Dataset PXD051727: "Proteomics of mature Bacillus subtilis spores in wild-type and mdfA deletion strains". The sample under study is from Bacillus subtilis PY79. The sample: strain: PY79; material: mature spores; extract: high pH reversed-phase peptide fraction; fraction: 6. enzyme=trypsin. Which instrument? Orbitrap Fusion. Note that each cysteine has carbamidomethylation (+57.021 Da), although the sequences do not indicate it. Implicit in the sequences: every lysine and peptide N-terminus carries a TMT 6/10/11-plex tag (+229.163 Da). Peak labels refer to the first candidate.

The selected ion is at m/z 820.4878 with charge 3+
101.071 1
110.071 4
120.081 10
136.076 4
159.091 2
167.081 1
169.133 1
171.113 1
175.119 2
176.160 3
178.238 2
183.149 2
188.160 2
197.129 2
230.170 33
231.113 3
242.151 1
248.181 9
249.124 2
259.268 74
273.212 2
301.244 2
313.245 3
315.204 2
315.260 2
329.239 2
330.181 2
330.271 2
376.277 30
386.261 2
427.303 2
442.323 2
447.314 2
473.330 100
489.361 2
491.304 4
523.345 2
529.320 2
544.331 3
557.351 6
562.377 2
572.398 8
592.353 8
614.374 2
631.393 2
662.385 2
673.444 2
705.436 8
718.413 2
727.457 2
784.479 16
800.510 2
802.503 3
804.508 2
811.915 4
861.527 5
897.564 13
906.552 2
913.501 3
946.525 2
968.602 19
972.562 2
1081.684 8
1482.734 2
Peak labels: y1 +K = 376.277 | y2 +D = 491.304 | y3 +T = 592.353 | y4 +L = 705.436 | y5 +V = 804.508 | y6 +G = 861.527 | b1 +V = 329.239 | b2 +L = 442.323 | b3 +N(+0.98) = 557.351 | b4 +G = 614.374 | b5 +L = 727.457 | b6 +G = 784.479 | b7 +I = 897.564 | b8 +A = 968.602 | b9 +I = 1081.684 | y7-NH3 = 972.562 | a1 = 301.244 | internal-GIA = 242.151 | Q immonium = 101.071 | intact tag = 230.170
Candidate: VLN(+0.98)GLGIAIISTSQGVLTDK selected as M+1
Confidence: good
Calculated monoisotopic mass: 2457.4460 Da
Share of listed intensity explained: 37%
Protein: Small ribosomal subunit protein uS8 (rpsH, P12879)
Location: 97-116
Neutral mass: 2458.442 Da (M+1 peak)